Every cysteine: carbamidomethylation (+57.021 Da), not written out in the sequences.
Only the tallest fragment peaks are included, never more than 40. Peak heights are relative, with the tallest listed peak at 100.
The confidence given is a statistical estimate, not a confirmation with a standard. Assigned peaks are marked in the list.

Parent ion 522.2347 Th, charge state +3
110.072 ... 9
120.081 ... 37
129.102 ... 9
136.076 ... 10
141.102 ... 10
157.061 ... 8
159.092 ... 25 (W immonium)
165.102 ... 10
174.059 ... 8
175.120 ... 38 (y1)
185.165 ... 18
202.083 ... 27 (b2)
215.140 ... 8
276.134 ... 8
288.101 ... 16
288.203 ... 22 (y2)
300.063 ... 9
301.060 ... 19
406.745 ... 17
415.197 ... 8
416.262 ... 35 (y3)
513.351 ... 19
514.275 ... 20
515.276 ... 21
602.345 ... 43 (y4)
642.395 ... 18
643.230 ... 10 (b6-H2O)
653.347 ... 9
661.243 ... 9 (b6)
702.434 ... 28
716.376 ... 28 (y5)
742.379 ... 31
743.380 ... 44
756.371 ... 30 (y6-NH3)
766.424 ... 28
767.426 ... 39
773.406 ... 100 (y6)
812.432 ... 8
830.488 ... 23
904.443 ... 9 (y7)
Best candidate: SNEDQSMGNWQIR [firm, 99%]
Mods: none
Molecular formula: C63H97N21O24S
Mass error: +5.5 ppm
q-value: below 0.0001
Organism: Mus musculus

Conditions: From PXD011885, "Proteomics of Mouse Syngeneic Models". Sample origin: Mus musculus. Sample details: strain: MC38; tumor type: colorectal cancer; extract: membrane-enriched fraction. Protein digestion was performed with trypsin. Instrument: Q Exactive, HCD.